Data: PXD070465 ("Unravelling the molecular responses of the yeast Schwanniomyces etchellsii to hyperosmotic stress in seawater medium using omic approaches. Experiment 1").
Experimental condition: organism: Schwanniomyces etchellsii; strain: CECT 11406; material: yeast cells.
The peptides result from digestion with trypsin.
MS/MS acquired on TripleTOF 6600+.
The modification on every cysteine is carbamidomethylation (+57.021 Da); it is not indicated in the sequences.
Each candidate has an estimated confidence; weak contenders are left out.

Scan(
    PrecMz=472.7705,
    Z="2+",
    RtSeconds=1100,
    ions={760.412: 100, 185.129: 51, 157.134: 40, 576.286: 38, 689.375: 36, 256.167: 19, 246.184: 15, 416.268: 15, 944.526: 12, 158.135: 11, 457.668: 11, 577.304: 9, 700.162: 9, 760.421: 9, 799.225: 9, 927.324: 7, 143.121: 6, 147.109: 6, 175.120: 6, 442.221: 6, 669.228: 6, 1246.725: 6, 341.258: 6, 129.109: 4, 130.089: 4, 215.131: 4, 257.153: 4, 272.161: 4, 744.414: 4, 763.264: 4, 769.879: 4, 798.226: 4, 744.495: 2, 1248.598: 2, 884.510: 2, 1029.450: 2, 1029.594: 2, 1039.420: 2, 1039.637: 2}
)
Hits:
  ALAICLQR, 99%
Precursor mass error: -0.9 ppm; Explained intensity: 65%; Cleavages seen: 5 of 7; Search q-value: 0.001
What each peak is: 157.13: a2+ | 158.14: a2+ isotope | 175.12: y1+ | 185.13: b2+ | 256.17: b3+ | 416.27: y3+ | 576.29: y4+ | 689.38: y5+ | 760.41: y6+